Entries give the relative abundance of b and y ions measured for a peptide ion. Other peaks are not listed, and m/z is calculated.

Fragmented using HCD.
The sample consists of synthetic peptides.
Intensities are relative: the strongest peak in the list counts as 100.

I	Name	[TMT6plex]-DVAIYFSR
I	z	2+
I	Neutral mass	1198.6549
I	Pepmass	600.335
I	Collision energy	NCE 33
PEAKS
- 175.119 | 52.98 (y1)
- 262.151 | 8.00 (y2)
- 345.197 | 49.00 (b1)
- 409.219 | 8.00 (y3)
- 444.266 | 24.00 (b2)
- 515.303 | 52.00 (b3)
- 572.283 | 16.00 (y4)
- 628.387 | 100.00 (b4)
- 685.367 | 10.00 (y5)
- 756.404 | 28.00 (y6)
- 791.450 | 75.98 (b5)
- 855.472 | 52.00 (y7)
- 938.518 | 23.00 (b6)
- 1025.551 | 16.00 (b7)

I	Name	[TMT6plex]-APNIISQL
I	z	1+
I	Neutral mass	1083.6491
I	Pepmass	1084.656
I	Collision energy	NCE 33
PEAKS
- 260.160 | 5.00 (y2)
- 301.207 | 91.99 (b1)
- 347.193 | 5.00 (y3)
- 398.260 | 7.00 (b2)
- 512.303 | 42.99 (b3)
- 625.387 | 100.00 (b4)
- 738.471 | 83.01 (b5)
- 784.456 | 20.00 (y7)
- 825.503 | 27.00 (b6)
- 953.562 | 24.00 (b7)

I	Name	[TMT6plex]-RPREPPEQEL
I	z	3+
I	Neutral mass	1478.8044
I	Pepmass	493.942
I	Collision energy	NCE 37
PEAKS
- 132.102 | 35.01 (y1)
- 320.216 | 40.99 (b3(2+))
- 384.738 | 18.99 (b4(2+))
- 386.271 | 6.00 (b1)
- 389.203 | 2.00 (y3)
- 433.264 | 3.00 (b5(2+))
- 481.790 | 7.00 (b6(2+))
- 546.312 | 100.00 (b7(2+))
- 610.341 | 52.98 (b8(2+))
- 639.425 | 5.00 (b3)
- 674.862 | 22.00 (b9(2+))
- 712.351 | 10.00 (y6)
- 768.468 | 4.00 (b4)

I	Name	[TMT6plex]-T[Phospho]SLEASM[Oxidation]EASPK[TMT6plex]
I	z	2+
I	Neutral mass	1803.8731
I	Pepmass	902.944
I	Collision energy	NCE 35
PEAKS
- 376.276 | 15.00 (y1)
- 411.184 | 23.00 (b1)
- 473.328 | 100.00 (y2)
- 498.216 | 4.00 (b2)
- 560.361 | 26.00 (y3)
- 611.300 | 7.00 (b3)
- 631.398 | 18.99 (y4)
- 740.343 | 15.00 (b4)
- 760.440 | 11.00 (y5)
- 811.380 | 7.00 (b5)
- 898.412 | 1.00 (b6)
- 907.476 | 3.00 (y6)
- 994.508 | 6.00 (y7)
- 1065.545 | 6.00 (y8)
- 1194.587 | 3.00 (y9)
- 1245.527 | 1.00 (b9)
- 1307.671 | 2.00 (y10)
- 1394.703 | 4.00 (y11)

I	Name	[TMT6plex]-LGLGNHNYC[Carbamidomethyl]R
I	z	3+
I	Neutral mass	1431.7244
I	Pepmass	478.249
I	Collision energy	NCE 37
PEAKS
- 175.119 | 41.99 (y1)
- 335.150 | 17.00 (y2)
- 343.254 | 18.99 (b1)
- 375.161 | 25.00 (y5(2+))
- 400.276 | 43.99 (b2)
- 411.245 | 18.99 (b6(2+))
- 432.182 | 2.00 (y6(2+))
- 460.693 | 2.00 (y7(2+))
- 468.267 | 12.00 (b7(2+))
- 498.213 | 54.00 (y3)
- 513.360 | 28.00 (b3)
- 545.746 | 4.00 (y9(2+))
- 549.798 | 3.00 (b8(2+))
- 570.381 | 45.00 (b4)
- 612.256 | 100.00 (y4)
- 629.814 | 2.00 (b9(2+))
- 684.424 | 85.99 (b5)
- 749.315 | 13.00 (y5)
- 821.483 | 2.00 (b6)
- 863.358 | 3.00 (y6)
- 920.379 | 6.00 (y7)
- 1090.485 | 3.00 (y9)

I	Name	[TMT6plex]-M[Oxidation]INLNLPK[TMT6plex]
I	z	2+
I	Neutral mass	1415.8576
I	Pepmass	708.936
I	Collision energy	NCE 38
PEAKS
- 376.276 | 8.00 (y1)
- 377.206 | 13.00 (b1)
- 473.328 | 100.00 (y2)
- 490.290 | 5.00 (b2)
- 586.413 | 12.00 (y3)
- 604.333 | 5.00 (b3)
- 700.456 | 21.00 (y4)
- 717.417 | 4.00 (b4)
- 813.540 | 8.00 (y5)
- 831.460 | 11.00 (b5)
- 927.582 | 15.00 (y6)
- 944.544 | 8.00 (b6)
- 1040.667 | 8.00 (y7)

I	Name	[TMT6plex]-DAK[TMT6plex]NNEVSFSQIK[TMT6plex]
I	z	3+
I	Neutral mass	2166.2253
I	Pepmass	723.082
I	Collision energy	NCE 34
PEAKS
- 345.197 | 38.99 (b1)
- 376.276 | 81.01 (y1)
- 387.250 | 5.00 (b3(2+))
- 416.234 | 10.00 (b2)
- 444.271 | 10.00 (b4(2+))
- 489.360 | 37.01 (y2)
- 501.293 | 37.99 (b5(2+))
- 565.814 | 100.00 (b6(2+))
- 615.348 | 30.00 (b7(2+))
- 617.418 | 14.00 (y3)
- 658.864 | 24.00 (b8(2+))
- 704.450 | 37.01 (y4)
- 732.398 | 9.00 (b9(2+))
- 773.492 | 5.00 (b3)
- 775.914 | 11.00 (b10(2+))
- 839.944 | 6.00 (b11(2+))
- 851.519 | 18.01 (y5)
- 876.506 | 2.00 (y11(2+))
- 887.535 | 5.00 (b4)
- 912.025 | 5.00 (y12(2+))
- 938.551 | 32.01 (y6)
- 1001.578 | 7.00 (b5)
- 1037.619 | 12.00 (y7)
- 1130.621 | 12.00 (b6)
- 1166.662 | 4.00 (y8)
- 1229.689 | 4.00 (b7)
- 1280.705 | 4.00 (y9)
- 1316.721 | 4.00 (b8)
- 1550.822 | 2.00 (b10)

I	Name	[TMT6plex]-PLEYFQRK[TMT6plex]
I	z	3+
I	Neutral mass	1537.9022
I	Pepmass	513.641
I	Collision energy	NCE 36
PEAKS
- 266.692 | 3.00 (y2(2+))
- 327.223 | 2.00 (b1)
- 330.721 | 4.00 (y3(2+))
- 376.276 | 56.98 (y1)
- 404.256 | 5.00 (y4(2+))
- 440.307 | 22.00 (b2)
- 485.787 | 72.02 (y5(2+))
- 532.377 | 3.00 (y2)
- 550.309 | 8.00 (y6(2+))
- 569.350 | 100.00 (b3)
- 582.324 | 9.00 (b7(2+))
- 606.851 | 11.00 (y7(2+))
- 660.435 | 2.00 (y3)
- 732.413 | 58.98 (b4)
- 807.504 | 4.00 (y4)
- 879.481 | 16.00 (b5)
- 970.567 | 6.00 (y5)
- 1007.540 | 7.00 (b6)
- 1099.610 | 4.00 (y6)
- 1212.694 | 5.00 (y7)

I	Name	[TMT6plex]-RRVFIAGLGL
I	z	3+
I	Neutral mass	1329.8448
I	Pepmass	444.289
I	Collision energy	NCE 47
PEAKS
- 132.102 | 100.00 (y1)
- 189.123 | 36.01 (y2)
- 193.639 | 1.00 (b1(2+))
- 271.690 | 11.00 (b2(2+))
- 321.224 | 7.00 (b3(2+))
- 394.758 | 29.00 (b4(2+))
- 451.300 | 17.00 (b5(2+))
- 486.819 | 26.00 (b6(2+))
- 515.330 | 16.00 (b7(2+))
- 542.372 | 1.00 (b2)
- 571.872 | 2.00 (b8(2+))
- 641.441 | 2.00 (b3)
- 788.509 | 4.00 (b4)
- 901.593 | 2.00 (b5)
- 972.630 | 2.00 (b6)
- 1029.652 | 2.00 (b7)

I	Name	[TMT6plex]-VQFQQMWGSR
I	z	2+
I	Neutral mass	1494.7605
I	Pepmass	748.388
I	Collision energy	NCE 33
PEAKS
- 175.119 | 54.00 (y1)
- 262.151 | 18.01 (y2)
- 319.172 | 18.01 (y3)
- 329.239 | 100.00 (b1)
- 457.297 | 66.02 (b2)
- 505.252 | 23.00 (y4)
- 604.366 | 28.00 (b3)
- 636.292 | 15.00 (y5)
- 732.424 | 37.99 (b4)
- 764.351 | 16.00 (y6)
- 860.483 | 62.99 (b5)
- 892.409 | 22.00 (y7)
- 991.523 | 50.00 (b6)
- 1039.478 | 33.01 (y8)
- 1167.536 | 60.01 (y9)
- 1177.603 | 7.00 (b7)
- 1234.624 | 5.00 (b8)
- 1321.656 | 13.00 (b9)

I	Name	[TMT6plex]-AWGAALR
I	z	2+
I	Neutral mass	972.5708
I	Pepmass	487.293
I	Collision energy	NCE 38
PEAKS
- 175.119 | 34.59 (y1)
- 288.203 | 1.38 (y2)
- 301.207 | 9.69 (b1)
- 359.240 | 1.38 (y3)
- 430.277 | 1.04 (y4)
- 487.287 | 100.00 (b2)
- 544.308 | 9.00 (b3)
- 615.345 | 19.73 (b4)
- 673.378 | 6.57 (y6)
- 686.382 | 20.07 (b5)
- 799.466 | 4.15 (b6)

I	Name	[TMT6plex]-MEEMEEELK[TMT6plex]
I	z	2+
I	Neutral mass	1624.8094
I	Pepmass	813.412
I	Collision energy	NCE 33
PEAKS
- 361.211 | 54.98 (b1)
- 376.276 | 97.02 (y1)
- 489.360 | 70.02 (y2)
- 490.253 | 66.02 (b2)
- 618.402 | 40.99 (y3)
- 619.296 | 74.02 (b3)
- 747.445 | 50.98 (y4)
- 750.336 | 41.99 (b4)
- 876.488 | 39.99 (y5)
- 879.379 | 68.02 (b5)
- 1007.528 | 52.98 (y6)
- 1008.422 | 58.98 (b6)
- 1136.571 | 45.00 (y7)
- 1137.464 | 100.00 (b7)
- 1250.548 | 48.00 (b8)
- 1265.613 | 52.98 (y8)